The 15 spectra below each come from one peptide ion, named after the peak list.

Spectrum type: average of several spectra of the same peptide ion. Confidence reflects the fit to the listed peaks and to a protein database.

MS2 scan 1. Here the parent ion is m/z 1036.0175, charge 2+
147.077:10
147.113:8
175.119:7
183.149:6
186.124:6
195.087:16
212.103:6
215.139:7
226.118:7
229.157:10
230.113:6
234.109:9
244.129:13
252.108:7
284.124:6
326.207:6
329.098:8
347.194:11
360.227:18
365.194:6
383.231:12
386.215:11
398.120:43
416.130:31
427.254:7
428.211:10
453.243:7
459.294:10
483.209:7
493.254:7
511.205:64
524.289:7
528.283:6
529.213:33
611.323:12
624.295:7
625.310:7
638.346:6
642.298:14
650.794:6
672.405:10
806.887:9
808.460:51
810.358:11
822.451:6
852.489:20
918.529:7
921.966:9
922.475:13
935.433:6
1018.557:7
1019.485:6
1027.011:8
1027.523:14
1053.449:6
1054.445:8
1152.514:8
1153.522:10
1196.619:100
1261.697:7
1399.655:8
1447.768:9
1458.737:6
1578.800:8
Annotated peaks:
147.113: y1
195.087: b2
229.157: y2-NH3
252.108: b3
347.194: b4-H2O
360.227: y4
365.194: b4
459.294: y5
493.254: b5
624.295: b6
806.887: b15^2+
810.358: b8
1027.011: p-H2O^2+
1027.523: p-NH3^2+
1053.449: b10
1054.445: b10 13C
1152.514: b11
1153.522: b11 13C
1261.697: y12
1447.768: y14
1578.800: y15
Proposed peptides:
  HGGLQMADQDVFVN(deam)VVGGVK | 95%
Mods: deamidation on N14; Elemental formula: C90H143N25O29S; Explained intensity: 24%; From protein: DNA repair protein RadA (radA, P24554); Position in protein: 348-367

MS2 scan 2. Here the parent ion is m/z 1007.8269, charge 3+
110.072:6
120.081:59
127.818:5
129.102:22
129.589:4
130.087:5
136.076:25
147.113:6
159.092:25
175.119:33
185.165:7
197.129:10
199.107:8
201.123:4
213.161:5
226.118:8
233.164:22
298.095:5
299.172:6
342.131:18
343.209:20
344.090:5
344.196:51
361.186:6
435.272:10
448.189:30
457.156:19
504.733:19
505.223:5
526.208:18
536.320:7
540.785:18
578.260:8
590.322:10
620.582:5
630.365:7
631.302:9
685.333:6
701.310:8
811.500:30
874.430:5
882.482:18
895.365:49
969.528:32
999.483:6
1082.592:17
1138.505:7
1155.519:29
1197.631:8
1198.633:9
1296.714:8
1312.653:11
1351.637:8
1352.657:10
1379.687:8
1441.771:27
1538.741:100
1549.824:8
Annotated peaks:
110.072: immonium H
120.081: immonium F
175.119: y1
298.095: b2
342.131: internal PED
435.272: y3
457.156: internal PEDD
505.223: b9^2+
526.208: b4
536.320: y4
590.322: y5-NH3
631.302: internal PTN(deam)GLF
882.482: y7
969.528: y8
1082.592: y9
1138.505: b10-H2O
1197.631: y10
1198.633: y10 13C
1312.653: y11
1538.741: y13
Proposed peptides:
  HC(cam)VEPTN(deam)GLFITLPEDDLSFQATFIR | 90%
Mods: carbamidomethylation on C2 and deamidation on N7; Elemental formula: C136H205N33O43S; Explained intensity: 43%; From protein: Anaerobic glycerol-3-phosphate dehydrogenase subunit A (glpA, P0A9C0); Position in protein: 84-109

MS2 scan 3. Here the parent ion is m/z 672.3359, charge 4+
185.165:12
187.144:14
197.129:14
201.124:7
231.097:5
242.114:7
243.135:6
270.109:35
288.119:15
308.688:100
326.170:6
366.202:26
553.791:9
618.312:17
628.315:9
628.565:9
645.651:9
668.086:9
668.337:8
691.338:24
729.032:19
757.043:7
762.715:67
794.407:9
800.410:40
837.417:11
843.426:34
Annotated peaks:
231.097: internal TE
243.135: internal EI
270.109: b3-H2O
288.119: b3
308.688: y4^2+
366.202: y5^2+
553.791: y8^2+
618.312: y9^2+
645.651: y15^3+
668.086: p-NH3^4+
668.337: p-NH3^4+ 13C
691.338: y16^3+
729.032: y17^3+
762.715: y18^3+
800.410: y19^3+
843.426: y20^3+
Proposed peptides:
  GTEITLHLREGEDEFLDDWRVR | 90%
Mods: none; Elemental formula: C117H180N34O39; Explained intensity: 80%; From protein: Chaperone protein HtpG (htpG, P0A6Z3); Position in protein: 173-194

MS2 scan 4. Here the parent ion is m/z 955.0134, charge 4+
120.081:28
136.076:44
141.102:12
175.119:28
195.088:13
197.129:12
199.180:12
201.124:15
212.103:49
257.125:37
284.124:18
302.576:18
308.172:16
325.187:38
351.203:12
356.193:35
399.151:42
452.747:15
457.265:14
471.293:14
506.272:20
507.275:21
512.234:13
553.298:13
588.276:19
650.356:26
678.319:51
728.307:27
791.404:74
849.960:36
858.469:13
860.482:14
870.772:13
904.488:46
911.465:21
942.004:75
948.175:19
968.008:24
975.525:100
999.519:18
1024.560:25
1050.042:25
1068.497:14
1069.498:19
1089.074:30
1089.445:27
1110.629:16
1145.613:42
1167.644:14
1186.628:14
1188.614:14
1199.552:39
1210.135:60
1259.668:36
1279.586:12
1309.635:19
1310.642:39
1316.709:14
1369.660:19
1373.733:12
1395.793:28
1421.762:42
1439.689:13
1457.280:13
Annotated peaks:
175.119: y1
195.088: b2
197.129: internal PV
212.103: internal PN
308.172: b3
325.187: internal PNL
452.747: b9^2+
553.298: internal PNLVE
650.356: b13^2+
678.319: b7
791.404: b8
858.469: y8
904.488: b9
911.465: y16^2+
948.175: y25^3+
968.008: y17^2+
975.525: b10
1024.560: y18^2+
1089.074: y19^2+
1145.613: y20^2+
1186.628: b12
1210.135: y21^2+
1259.668: y22^2+
1373.733: b25^2+
1395.793: y13
1421.762: y25^2+
1457.280: y26^2+
Proposed peptides:
  HGLPASDIIAPNLVELEILC(cam)EHPVKNVEEAVLAAR | 99%
Mods: carbamidomethylation on C20; Elemental formula: C169H278N46O52S; Explained intensity: 51%

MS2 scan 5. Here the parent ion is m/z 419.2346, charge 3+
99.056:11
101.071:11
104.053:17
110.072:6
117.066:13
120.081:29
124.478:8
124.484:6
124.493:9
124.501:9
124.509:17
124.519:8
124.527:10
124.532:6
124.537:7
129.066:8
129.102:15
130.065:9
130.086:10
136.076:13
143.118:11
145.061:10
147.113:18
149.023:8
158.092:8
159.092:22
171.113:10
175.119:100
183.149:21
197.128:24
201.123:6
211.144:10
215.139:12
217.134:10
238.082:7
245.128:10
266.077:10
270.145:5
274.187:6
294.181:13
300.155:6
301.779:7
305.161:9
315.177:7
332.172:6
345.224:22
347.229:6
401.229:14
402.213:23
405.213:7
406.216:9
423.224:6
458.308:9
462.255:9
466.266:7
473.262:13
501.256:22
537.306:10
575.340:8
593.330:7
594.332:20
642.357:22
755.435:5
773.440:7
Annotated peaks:
101.071: immonium Q
117.066: a2
129.102: y1-H2O
130.086: y1-NH3
145.061: b2
147.113: y1
347.229: y3
462.255: y4
575.340: y5
755.435: y7-H2O
773.440: y7
Proposed peptides:
  GSPIQPTLDSLK | 90%
Mods: none; Elemental formula: C55H94N14O19; Explained intensity: 14%; From protein: Lysine/arginine/ornithine-binding periplasmic protein (argT, P09551); Position in protein: 121-132

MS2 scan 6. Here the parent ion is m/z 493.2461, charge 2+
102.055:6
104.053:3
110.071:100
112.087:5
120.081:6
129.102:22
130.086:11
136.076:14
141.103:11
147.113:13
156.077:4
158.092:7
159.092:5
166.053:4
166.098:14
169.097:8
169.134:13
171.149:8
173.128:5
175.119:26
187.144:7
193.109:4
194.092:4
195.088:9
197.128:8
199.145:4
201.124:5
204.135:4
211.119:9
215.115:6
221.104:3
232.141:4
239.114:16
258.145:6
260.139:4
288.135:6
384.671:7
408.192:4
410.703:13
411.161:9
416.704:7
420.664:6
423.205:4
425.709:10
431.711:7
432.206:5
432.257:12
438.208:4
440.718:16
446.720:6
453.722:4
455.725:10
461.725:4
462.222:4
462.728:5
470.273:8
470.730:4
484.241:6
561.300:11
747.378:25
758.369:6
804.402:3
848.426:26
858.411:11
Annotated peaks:
102.055: immonium E
110.071: immonium H
112.087: immonium R-NH3
158.092: y1-NH3
159.092: immonium W
173.128: internal SI-CO
175.119: y1
201.124: internal SI
211.119: a2
215.115: y2-NH3
221.104: b2-H2O
232.141: y2
239.114: b2
258.145: internal SIG
260.139: internal TW-CO
288.135: internal TW
432.257: y4
484.241: p-H2O^2+
561.300: y5
747.378: y6
848.426: y7
Proposed peptides:
  HTWESIGR | 99%
Mods: none; Elemental formula: C43H64N14O13; Explained intensity: 47%; From protein: Dihydrofolate reductase (folA, P0ABQ4); Position in protein: 45-52

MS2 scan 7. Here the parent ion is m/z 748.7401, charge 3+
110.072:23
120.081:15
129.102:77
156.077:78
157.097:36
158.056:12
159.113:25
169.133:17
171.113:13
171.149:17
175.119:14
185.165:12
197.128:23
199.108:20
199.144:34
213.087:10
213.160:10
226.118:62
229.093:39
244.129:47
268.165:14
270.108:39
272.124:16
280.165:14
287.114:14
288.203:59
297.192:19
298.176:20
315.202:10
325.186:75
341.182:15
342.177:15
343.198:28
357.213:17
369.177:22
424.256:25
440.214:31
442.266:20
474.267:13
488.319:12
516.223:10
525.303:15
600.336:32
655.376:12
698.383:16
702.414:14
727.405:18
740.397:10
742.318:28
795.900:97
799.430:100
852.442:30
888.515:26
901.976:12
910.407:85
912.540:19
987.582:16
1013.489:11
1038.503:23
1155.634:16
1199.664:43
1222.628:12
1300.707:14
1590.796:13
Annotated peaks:
110.072: immonium H
129.102: a2
156.077: y1
157.097: b2
171.113: internal VA
171.149: internal VV-CO
185.165: internal VL-CO
199.144: internal VV
213.160: internal VL
226.118: b3-H2O
244.129: b3
268.165: internal LPG
270.108: internal PGD
272.124: internal GDV
287.114: y2
297.192: internal KPA
315.202: a4
325.186: b4-H2O
343.198: b4
369.177: internal PGDV
424.256: b5-H2O
440.214: internal PGDVA
442.266: b5
516.223: y5
742.318: y7
795.900: y16^2+
852.442: y17^2+
901.976: y18^2+
910.407: y9
1038.503: y10
1222.628: y12
1590.796: y16
Proposed peptides:
  GVSVVVLPGDVALKPAPEGATMH | 99%
Mods: none; Elemental formula: C100H166N26O30S; Explained intensity: 59%; From protein: Pyruvate dehydrogenase [ubiquinone] (poxB, P07003); Position in protein: 153-175

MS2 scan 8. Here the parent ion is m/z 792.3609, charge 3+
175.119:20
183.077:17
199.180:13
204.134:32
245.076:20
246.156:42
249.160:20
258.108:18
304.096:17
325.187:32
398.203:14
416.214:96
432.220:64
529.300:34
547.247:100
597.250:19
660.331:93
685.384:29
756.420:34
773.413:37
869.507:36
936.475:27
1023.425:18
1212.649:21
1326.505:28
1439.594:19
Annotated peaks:
175.119: y1
246.156: y2
258.108: internal GEA
304.096: internal MGD
432.220: y4
547.247: y5
660.331: y6
773.413: y7
936.475: y8
1023.425: b8
1326.505: b11
1439.594: b12
Proposed peptides:
  GYELHYMEMGDLYLIN(deam)GEAR | 90%
Mods: deamidation on N16; Elemental formula: C105H155N25O34S2; Explained intensity: 54%; From protein: Glutathione synthetase (gshB, P04425); Position in protein: 32-51

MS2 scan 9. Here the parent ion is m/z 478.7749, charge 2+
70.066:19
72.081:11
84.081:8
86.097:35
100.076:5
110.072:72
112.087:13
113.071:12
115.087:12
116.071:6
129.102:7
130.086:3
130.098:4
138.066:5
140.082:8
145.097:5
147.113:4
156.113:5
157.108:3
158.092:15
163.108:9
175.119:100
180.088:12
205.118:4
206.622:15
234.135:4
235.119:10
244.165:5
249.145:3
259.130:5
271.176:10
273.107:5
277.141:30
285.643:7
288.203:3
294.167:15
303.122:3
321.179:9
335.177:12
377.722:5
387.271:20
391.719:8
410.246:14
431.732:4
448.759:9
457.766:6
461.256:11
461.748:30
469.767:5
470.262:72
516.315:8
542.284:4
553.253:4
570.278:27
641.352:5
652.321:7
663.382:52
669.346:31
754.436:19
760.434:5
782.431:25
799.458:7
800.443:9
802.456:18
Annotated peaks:
72.081: immonium V
86.097: immonium L/I
110.072: immonium H
112.087: immonium R-NH3
157.108: y1-H2O
158.092: y1-NH3
175.119: y1
271.176: y2-NH3
277.141: b2-NH3
285.643: b4^2+
288.203: y2
294.167: b2
335.177: b5^2+
387.271: y3
391.719: b6^2+
410.246: y6^2+
469.767: p-H2O^2+
470.262: p-NH3^2+
516.315: y4
542.284: a4
553.253: b4-NH3
570.278: b4
641.352: a5
652.321: b5-NH3
663.382: y5
669.346: b5
754.436: a6
782.431: b6
802.456: y6-NH3
Proposed peptides:
  HRFEVLR | 99%
Mods: none; Elemental formula: C43H69N15O10; Explained intensity: 70%

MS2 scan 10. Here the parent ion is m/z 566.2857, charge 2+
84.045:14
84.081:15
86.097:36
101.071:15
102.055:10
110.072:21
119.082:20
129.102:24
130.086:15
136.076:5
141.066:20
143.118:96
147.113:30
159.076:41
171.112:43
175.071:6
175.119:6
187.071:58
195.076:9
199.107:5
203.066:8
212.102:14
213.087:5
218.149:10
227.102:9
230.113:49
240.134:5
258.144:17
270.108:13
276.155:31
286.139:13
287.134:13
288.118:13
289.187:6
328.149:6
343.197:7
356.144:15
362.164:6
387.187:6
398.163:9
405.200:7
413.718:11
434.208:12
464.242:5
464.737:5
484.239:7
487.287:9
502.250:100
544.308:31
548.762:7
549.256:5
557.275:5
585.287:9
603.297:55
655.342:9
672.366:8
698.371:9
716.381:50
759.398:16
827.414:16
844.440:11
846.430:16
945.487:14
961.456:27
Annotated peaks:
84.045: immonium Q-NH3
84.081: immonium K-NH3
86.097: immonium L/I
101.071: immonium Q
129.102: y1-H2O
130.086: y1-NH3
143.118: a2
147.113: y1
171.112: b2
218.149: y2
258.144: a3
286.139: b3
289.187: y3
487.287: y5
544.308: y6
557.275: p-H2O^2+
655.342: y7-NH3
672.366: y7
759.398: y8
846.430: y9
961.456: y10
Proposed peptides:
  GLDSSQGPTAAK | 99%
Mods: none; Elemental formula: C46H78N14O19; Explained intensity: 38%; From protein: Leucine-specific-binding protein (livK, P04816); Position in protein: 142-153
Likely co-fragmented peptide: GETQLTPEEK [z=2] - b2 187.071, y2 276.155, b3 288.118, y3 405.200, y4 502.250, y5 603.297, y6 716.381, y7 844.440, y8 945.487

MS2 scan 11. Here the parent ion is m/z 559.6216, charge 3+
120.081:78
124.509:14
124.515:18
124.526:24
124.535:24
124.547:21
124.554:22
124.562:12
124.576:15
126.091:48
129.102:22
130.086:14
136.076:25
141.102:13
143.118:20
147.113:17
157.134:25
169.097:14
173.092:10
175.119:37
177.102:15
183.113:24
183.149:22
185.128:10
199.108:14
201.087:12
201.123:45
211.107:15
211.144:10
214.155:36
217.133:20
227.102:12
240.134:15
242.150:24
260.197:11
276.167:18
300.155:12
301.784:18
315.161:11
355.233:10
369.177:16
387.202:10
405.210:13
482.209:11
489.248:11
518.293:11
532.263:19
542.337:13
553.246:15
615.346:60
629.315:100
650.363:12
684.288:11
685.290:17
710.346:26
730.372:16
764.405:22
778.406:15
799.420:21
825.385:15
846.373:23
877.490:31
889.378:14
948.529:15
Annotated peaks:
175.119: y1
315.161: y5^2+
532.263: y4
629.315: y5
710.346: b7
799.420: y7
Proposed peptides:
  GPQVAEQPAAVPGNWR | 90%
Mods: none; Elemental formula: C74H113N23O22; Explained intensity: 16%; From protein: Putative beta-xylosidase (yagH, P77713); Position in protein: 317-332

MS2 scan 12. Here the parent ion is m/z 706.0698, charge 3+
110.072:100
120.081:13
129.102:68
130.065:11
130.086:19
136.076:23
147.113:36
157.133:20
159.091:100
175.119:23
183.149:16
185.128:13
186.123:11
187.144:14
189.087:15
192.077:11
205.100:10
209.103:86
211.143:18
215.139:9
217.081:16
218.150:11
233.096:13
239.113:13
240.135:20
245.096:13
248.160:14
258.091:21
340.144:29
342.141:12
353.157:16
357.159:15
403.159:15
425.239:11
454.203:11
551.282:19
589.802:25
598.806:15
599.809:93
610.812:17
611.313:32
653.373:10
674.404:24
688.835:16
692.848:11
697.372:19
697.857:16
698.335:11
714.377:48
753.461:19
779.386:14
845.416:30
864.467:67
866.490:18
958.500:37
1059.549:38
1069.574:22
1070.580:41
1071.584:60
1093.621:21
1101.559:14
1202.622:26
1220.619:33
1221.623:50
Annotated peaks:
110.072: immonium H
175.119: y1
186.123: b2
653.373: y5
697.372: y12^2+
1093.621: y9
Proposed peptides:
  GKPLVDIN(deam)GKPMIVHVLER | 90%
Mods: deamidation on N8; Elemental formula: C95H162N26O26S; Explained intensity: 11%; From protein: 3-deoxy-manno-octulosonate cytidylyltransferase (kdsB, P04951); Position in protein: 18-36

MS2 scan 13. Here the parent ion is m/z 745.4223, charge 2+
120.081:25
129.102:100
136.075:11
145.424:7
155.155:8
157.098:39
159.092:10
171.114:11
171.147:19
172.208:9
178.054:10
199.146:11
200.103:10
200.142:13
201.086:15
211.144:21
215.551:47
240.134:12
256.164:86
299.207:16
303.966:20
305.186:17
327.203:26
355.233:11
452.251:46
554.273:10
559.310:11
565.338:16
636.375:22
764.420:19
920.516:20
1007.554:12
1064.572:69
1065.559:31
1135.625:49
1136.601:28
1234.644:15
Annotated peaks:
120.081: immonium F
129.102: a2
157.098: b2
171.114: internal VA
171.147: internal VV-CO
199.146: internal VV
200.103: internal QA
256.164: b3
305.186: y3
327.203: internal VVAG
355.233: b4
452.251: y4
559.310: y12-H2O^2+
565.338: y5
636.375: y6
764.420: y7
920.516: y9
1007.554: y10
1064.572: y11
1065.559: y11 13C
1135.625: y12
1234.644: y13
Proposed peptides:
  GVVVAGSGVQAIFGTK | 99%
Mods: none; Elemental formula: C67H112N18O20; Explained intensity: 74%; From protein: PTS system glucose-specific EIICB component (ptsG, P69786); Position in protein: 447-462

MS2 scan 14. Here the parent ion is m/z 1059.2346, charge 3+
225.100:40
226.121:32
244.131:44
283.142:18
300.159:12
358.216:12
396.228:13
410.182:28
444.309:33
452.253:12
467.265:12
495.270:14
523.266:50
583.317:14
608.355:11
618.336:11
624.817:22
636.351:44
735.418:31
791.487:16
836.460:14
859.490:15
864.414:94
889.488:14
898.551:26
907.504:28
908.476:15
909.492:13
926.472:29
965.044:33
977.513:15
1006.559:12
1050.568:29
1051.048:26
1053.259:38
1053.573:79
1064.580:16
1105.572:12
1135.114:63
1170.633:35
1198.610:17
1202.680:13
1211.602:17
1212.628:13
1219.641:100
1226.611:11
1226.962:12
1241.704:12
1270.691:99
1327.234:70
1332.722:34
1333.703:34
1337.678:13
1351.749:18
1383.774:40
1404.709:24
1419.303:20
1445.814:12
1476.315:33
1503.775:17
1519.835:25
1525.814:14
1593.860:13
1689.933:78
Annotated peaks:
225.100: b2
226.121: internal PQ
410.182: b4
444.309: y3
495.270: a5
523.266: b5
608.355: a6
618.336: b6-H2O
636.351: b6
735.418: b7
889.488: b9-H2O
907.504: b9
965.044: y16^2+
1053.573: p-NH3^3+
1135.114: y19^2+
1170.633: y20^2+
1270.691: y22^2+
1327.234: y23^2+
1383.774: y24^2+
1419.303: y25^2+
1476.315: y26^2+
1519.835: y27^2+
Proposed peptides:
  HSNALIVTAPQDIMQSLQSVIEQLDIRR | 90%
Mods: none; Elemental formula: C136H231N41O44S; Explained intensity: 46%

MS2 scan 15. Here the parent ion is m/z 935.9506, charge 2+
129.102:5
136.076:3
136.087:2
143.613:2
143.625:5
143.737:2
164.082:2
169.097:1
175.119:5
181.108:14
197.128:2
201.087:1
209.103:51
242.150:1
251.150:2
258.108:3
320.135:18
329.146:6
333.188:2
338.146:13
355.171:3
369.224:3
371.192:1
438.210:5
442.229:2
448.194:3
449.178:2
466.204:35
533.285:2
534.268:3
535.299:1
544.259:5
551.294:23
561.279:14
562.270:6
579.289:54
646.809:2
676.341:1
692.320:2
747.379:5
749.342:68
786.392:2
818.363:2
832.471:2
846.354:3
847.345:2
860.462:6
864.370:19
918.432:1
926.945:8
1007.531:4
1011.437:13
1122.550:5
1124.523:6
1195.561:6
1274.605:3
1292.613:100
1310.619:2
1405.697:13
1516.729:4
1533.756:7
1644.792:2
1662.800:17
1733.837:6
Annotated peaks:
169.097: internal PA
175.119: y1
181.108: a2
201.087: internal AE
209.103: b2
242.150: internal QL
258.108: internal EQ
320.135: b3-H2O
329.146: internal AEQ
333.188: y3
338.146: b3
371.192: internal EQL
438.210: a4
442.229: internal AEQL
448.194: b4-H2O
449.178: b4-NH3
466.204: b4
544.259: y5-NH3
551.294: a5
561.279: y5
579.289: b5
646.809: y12^2+
676.341: b6
692.320: y6
747.379: b7
749.342: y7
832.471: a8
846.354: y8-H2O
847.345: y8-NH3
860.462: b8
864.370: y8
926.945: p-H2O^2+
1007.531: b9
1011.437: y9
1122.550: b10
1124.523: y10
1195.561: y11
1274.605: y12-H2O
1292.613: y12
1310.619: b12
1405.697: y13
1516.729: y14-NH3
1533.756: y14
1644.792: y15-H2O
1662.800: y15
1733.837: y16
Proposed peptides:
  HAEQLPALFN(deam)GMPMGTR | 99%
Mods: deamidation on N10; Elemental formula: C81H127N23O24S2; Explained intensity: 92%; From protein: Acetylglutamate kinase (argB, P0A6C8); Position in protein: 239-255

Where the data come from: The analysed material came from Escherichia coli. Fragmentation technique: HCD.